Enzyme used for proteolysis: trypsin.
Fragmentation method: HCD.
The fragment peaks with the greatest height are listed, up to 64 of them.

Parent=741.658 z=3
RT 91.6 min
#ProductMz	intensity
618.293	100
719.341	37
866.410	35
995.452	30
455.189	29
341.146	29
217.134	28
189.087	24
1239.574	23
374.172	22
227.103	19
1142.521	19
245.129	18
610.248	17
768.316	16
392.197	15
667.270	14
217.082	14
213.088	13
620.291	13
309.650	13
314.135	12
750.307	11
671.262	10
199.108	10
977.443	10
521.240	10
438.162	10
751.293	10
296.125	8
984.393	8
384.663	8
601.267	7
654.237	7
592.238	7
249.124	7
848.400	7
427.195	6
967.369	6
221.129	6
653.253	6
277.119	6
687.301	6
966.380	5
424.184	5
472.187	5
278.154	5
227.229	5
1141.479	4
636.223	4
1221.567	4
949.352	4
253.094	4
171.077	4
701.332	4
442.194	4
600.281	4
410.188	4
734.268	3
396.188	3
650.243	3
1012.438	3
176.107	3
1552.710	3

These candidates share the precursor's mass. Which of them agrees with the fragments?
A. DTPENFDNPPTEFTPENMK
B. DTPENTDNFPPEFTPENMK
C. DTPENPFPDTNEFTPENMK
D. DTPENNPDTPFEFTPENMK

Choose D, DTPENNPDTPFEFTPENMK. Match counts for b and y ions: 10 for A, 10 for B, 10 for C and 17 for D.

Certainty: 99%
Marked peaks: 189.09 a2, 199.11 internal TP, 213.09 internal PD, 217.08 b2, 217.13 internal PF-CO, 221.13 internal FT-CO, 227.10 internal PE, 245.13 internal PF, 249.12 internal FT, 277.12 internal FE, 278.15 y2, 296.13 b3-H2O, 309.65 y5 2+, 314.14 b3, 341.15 internal PEN, 374.17 internal PFE, 392.20 y3, 442.19 internal TPEN, 455.19 internal PENN, 472.19 internal PENM, 521.24 y4, 600.28 y5-H2O, 601.27 y5-NH3, 618.29 y5, 620.29 y10 2+, 653.25 b6-H2O, 654.24 b6-NH3, 667.27 internal PENNPD, 671.26 b6, 687.30 internal PDTPFE, 701.33 y6-H2O, 719.34 y6, 750.31 b7-H2O, 751.29 b7-NH3, 768.32 b7, 848.40 y7-H2O, 866.41 y7, 966.38 b9-H2O, 967.37 b9-NH3, 977.44 y8-H2O, 984.39 b9, 995.45 y8, 1142.52 y9, 1221.57 y10-H2O, 1239.57 y10, 1552.71 y13